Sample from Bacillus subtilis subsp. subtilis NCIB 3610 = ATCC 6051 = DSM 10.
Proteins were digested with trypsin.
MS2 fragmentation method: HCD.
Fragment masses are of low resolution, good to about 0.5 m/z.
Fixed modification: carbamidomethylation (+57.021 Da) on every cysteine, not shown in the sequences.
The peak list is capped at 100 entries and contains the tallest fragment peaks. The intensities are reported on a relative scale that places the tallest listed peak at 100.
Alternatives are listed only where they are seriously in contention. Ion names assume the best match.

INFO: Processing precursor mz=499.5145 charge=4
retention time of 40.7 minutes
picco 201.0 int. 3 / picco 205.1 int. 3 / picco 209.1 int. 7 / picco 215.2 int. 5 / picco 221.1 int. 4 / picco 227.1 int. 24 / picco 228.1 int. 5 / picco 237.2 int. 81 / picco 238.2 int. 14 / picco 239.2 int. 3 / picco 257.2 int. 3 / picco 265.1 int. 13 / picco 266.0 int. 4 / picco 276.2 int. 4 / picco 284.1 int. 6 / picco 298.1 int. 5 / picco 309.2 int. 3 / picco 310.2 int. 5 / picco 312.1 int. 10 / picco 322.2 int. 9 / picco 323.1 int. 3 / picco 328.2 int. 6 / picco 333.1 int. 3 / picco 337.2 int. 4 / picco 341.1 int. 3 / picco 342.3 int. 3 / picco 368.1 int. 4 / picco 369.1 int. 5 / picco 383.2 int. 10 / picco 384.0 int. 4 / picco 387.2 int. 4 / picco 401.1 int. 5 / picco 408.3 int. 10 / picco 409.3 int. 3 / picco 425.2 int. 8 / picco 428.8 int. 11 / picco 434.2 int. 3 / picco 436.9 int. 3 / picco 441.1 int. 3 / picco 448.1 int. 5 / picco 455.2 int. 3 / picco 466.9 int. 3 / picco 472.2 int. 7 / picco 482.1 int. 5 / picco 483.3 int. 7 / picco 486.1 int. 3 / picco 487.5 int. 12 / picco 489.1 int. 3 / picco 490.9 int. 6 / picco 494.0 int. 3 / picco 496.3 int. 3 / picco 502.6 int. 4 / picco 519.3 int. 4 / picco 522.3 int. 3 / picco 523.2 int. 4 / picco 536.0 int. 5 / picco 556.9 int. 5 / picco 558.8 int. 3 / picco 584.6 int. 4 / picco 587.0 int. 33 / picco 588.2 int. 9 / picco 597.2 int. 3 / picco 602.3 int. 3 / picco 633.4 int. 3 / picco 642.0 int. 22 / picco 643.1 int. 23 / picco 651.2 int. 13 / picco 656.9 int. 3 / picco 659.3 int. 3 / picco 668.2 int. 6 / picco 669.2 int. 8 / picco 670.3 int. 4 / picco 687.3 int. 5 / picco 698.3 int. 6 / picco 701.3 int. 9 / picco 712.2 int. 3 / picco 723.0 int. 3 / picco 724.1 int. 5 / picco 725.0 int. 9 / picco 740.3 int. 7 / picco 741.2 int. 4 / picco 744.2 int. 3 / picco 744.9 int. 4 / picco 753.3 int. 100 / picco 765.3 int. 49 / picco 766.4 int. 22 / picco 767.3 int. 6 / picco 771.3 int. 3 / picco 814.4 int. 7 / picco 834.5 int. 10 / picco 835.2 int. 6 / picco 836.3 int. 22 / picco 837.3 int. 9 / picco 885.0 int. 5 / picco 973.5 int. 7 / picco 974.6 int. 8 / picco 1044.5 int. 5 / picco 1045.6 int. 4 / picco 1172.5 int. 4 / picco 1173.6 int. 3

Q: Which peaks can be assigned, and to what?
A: 227.1 -> b2, 312.1 -> y2, 328.2 -> b3, 383.2 -> y6++, 408.3 -> y3-NH3, 409.3 -> y3-NH3 13C, 425.2 -> y3, 487.5 -> y8++, 587.0 -> y11++, 651.2 -> y12++ or y5-NH3, 668.2 -> y5, 753.3 -> y14++, 765.3 -> y6, 766.4 -> y6 13C, 834.5 -> y15++, 836.3 -> y7, 837.3 -> y7 13C, 973.5 -> y8, 1044.5 -> y9, 1172.5 -> y11, 1173.6 -> y11 13C

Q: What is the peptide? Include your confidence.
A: IITYGFQGAAHAPGWLHR
How sure: 0.99

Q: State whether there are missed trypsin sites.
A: Count: 0.